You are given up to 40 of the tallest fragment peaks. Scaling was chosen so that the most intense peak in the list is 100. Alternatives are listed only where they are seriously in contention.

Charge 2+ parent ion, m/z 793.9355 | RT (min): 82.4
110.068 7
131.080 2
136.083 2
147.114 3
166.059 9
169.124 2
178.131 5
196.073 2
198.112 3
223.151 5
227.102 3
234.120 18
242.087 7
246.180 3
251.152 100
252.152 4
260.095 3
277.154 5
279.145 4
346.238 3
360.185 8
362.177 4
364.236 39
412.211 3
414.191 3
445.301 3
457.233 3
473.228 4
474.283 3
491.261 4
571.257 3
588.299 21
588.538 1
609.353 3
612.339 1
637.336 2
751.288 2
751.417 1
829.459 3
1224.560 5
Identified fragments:
mz,ion
147.11,y1
491.26,y4
588.30,y5
612.34,y10²⁺
251.15,b2
364.24,b3
473.23,y4-H2O
223.15,a2
227.10,internal PE
277.15,internal YL
252.15,b2 M+1
Proposed peptides:
1. LHIPVYLYPENTK (confidence 0.90)
Modifications: none; Error: +3.8 ppm; Explained intensity: 62%; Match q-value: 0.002; Protein match: Vitellogenin (Vg, B6ZIV7); Protein's organism: Ornithodoros moubata; Measured neutral mass: 1585.856 Da; Residues whose order the peaks leave open: L1-H2, P4-Y8, E10-T12

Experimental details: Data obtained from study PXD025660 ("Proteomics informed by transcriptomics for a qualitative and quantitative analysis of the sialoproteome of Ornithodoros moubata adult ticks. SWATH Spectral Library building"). The sample material stems from Ornithodoros moubata. Conditions of this sample: material: saliva; time: adult, newly moulted, 4 months old; treatment: pilocarpine-stimulated salivation. Protease for the digest: trypsin. Note that the instrument was TripleTOF 6600.